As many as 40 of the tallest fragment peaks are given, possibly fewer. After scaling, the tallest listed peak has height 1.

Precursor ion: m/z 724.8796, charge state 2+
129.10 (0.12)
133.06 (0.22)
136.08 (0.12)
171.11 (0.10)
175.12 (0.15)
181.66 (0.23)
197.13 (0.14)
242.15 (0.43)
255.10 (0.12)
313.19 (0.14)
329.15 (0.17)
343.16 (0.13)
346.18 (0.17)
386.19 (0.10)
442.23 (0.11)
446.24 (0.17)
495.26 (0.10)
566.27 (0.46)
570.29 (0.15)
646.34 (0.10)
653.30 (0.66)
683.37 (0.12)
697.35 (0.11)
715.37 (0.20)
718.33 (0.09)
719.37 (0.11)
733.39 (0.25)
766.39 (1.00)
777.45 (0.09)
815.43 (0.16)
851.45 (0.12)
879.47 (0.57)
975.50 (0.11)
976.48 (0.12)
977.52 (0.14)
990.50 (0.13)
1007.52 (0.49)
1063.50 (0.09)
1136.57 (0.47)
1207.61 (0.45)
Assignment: AAVAEQILSGYGNR - very high, 99%
Mods: none
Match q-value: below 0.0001
Source protein: Diglucosylglycerate octanoyltransferase (octT, P71725)
Taxon: Mycobacterium tuberculosis
Measured neutral mass: 1447.745 Da
Order not fixed by the main ion series: A1-V3, G10-Y11, G12-N13
Peaks accounted for: 136.08 -> immonium Y | 171.11 -> int(AV) | 175.12 -> y1 | 242.15 -> b3 | 313.19 -> b4 | 329.15 -> int(AEQ) | 346.18 -> y3 | 442.23 -> b5 | 495.26 -> y9-H2O++ | 566.27 -> y5 | 570.29 -> b6 | 653.30 -> y6 | 683.37 -> b7 | 766.39 -> y7 | 879.47 -> y8 | 990.50 -> y9-NH3 | 1007.52 -> y9 | 1136.57 -> y10 | 1207.61 -> y11

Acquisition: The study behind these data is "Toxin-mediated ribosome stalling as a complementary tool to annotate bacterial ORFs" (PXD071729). The sample analysed here came from Mycobacterium tuberculosis H37Rv. The peptides result from digestion with trypsin. MS used: Orbitrap Eclipse.